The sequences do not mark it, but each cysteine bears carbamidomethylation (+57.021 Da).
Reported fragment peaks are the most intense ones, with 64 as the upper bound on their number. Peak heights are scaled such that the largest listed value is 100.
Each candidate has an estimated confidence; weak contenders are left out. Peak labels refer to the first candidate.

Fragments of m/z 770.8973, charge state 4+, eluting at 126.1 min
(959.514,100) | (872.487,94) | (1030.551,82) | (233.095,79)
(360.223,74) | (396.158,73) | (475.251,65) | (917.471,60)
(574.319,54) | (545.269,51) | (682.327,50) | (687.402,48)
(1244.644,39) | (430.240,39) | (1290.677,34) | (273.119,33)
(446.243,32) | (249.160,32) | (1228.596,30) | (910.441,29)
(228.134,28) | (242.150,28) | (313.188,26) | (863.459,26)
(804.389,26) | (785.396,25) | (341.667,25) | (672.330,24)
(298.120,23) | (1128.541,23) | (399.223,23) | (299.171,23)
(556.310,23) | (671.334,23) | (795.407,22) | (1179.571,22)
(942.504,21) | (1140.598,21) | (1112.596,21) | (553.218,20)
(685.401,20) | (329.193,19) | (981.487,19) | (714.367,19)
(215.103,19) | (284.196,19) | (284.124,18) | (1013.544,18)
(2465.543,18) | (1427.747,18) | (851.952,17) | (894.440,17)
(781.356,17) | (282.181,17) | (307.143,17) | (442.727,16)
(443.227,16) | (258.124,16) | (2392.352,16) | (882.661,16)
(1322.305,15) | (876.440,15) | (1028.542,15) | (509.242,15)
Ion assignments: 329.193 is y3+ +PGR | 430.240 is y4+ +T | 545.269 is y5+ +D | 682.327 is y6+ +H | 341.667 is y6++ | 795.407 is y7+ +L | 910.441 is y8+ +D | 981.487 is y9+ +A | 1128.541 is y10+ +F | 804.389 is b6+ | 917.471 is b7+ +L | 1290.677 is b10+ +PIY | 1427.747 is b11+ +H | 714.367 is b11++ | 863.459 is b14++ +QVA | 299.171 is int(QVA) | 446.243 is int(AVQF)
Peptide call: EREEFLLPIYHQVAVQFADLHDTPGR
Confidence: 98%
Calculated mass: 3079.5516 Da | Mass error: +2.8 ppm | Intensity explained: 26% | Bond coverage: 13 of 25 | Neutral mass: 3079.560 Da | Order not fixed by the main ion series: E1-L6, P8-Y10, Q12-A14, V15-Q16, P24-R26

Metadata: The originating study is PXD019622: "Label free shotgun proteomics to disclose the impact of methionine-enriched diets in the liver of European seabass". The sample was obtained from Dicentrarchus labrax. Experimental condition: material: liver; time: 85 days of feeding. The proteins were cleaved with trypsin. MS/MS acquired on Q Exactive.